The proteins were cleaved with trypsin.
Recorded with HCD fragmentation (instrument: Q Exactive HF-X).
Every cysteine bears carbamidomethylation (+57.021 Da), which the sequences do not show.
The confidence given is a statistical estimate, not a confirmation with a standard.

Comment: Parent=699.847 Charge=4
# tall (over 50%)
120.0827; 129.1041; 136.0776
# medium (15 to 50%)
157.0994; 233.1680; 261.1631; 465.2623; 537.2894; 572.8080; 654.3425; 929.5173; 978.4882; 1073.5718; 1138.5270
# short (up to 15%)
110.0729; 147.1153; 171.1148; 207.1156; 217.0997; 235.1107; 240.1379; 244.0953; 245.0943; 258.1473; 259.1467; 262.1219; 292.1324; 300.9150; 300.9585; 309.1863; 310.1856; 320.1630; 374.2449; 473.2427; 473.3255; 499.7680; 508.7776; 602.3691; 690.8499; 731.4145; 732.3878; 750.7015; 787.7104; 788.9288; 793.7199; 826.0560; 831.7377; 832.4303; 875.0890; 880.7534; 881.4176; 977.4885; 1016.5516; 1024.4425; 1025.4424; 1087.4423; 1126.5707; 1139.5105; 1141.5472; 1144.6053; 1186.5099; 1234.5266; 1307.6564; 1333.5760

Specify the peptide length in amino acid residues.
Number of residues: 25.

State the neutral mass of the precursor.
Evaluating 4 × (m/z − 1.00728) gives 2795.359 Da.

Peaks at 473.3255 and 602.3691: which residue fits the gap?
The observed gap, 129.0436, agrees with the residue mass of glutamate (E), 129.0426.

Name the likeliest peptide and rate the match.
1. GVFNEEDEHYLGVYAGSPTEEGLRK	very strong

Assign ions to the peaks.
120.08: imm F
129.10: a2
136.08: imm Y
465.26: y8^2+
929.52: y8
157.10: b2
1073.57: y10
654.34: y12^2+
572.81: y11^2+
537.29: y10^2+
262.12: int(FN)
732.39: y14^2+
1144.61: y11
508.78: y9^2+
831.74: y22^3+
1016.55: y9
793.72: y21^3+
731.41: y6
147.12: y1
235.11: int(YA)
880.75: y23^3+
602.37: y5
1333.58: b11
207.12: int(YA-CO)
244.10: int(NE)
110.07: imm H
473.33: y4
171.11: int(LG)
788.93: y15^2+
750.70: y20^3+
499.77: y9-H2O^2+
320.16: int(GVY)
292.13: int(YAG)

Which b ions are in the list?
b2 and b11.

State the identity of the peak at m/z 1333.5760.
At m/z 1333.5760: b11, corresponding to the first 11 residues (GVFNEEDEHYL), charge 1+.